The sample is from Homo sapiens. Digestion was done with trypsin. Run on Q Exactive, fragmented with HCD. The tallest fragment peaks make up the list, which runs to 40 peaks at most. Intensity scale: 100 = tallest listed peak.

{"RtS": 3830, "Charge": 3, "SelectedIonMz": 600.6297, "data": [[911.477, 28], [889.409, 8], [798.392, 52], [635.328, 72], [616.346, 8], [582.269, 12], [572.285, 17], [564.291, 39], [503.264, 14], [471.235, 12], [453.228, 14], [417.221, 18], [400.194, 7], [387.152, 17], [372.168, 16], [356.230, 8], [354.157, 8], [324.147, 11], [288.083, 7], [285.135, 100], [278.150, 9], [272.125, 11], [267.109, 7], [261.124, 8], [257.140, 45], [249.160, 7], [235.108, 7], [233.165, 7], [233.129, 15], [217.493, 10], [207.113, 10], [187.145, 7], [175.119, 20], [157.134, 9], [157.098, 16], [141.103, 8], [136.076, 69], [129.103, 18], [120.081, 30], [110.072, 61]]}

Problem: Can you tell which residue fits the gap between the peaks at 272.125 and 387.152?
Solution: Gap of 115.027 observed, consistent with residue mass 115.027 for aspartate (D).

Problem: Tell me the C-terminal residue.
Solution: R = arginine.

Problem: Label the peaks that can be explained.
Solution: 175.119 -> y1, 417.221 -> y3, 564.291 -> y4, 635.328 -> y5, 798.392 -> y6, 911.477 -> y7, 157.098 -> b2, 272.125 -> b3, 387.152 -> b4, 889.409 -> b7, 400.194 -> y3-NH3, 129.103 -> a2, 207.113 -> internal-YA-CO, 233.129 -> internal-PY-CO, 235.108 -> internal-YA, 261.124 -> internal-PY, 288.083 -> internal-GDD, 356.230 -> internal-K[+114.0429]L, 503.264 -> internal-PYK[+114.0429], 616.346 -> internal-PYK[+114.0429]L, 120.081 -> F immonium, 136.076 -> Y immonium

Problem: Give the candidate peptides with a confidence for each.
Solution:
- VGDDPYK[+114.0429]LYAFNQR: 99%

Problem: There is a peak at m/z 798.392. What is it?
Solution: m/z: 798.392 | Ion: y6 | Description: the last 6 residues (YAFNQR), charge 1+

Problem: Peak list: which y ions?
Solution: y1, y3, y4, y5, y6 and y7.

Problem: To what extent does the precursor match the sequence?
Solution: The calculated m/z comes out at 600.6286, for an error of +1.9 ppm.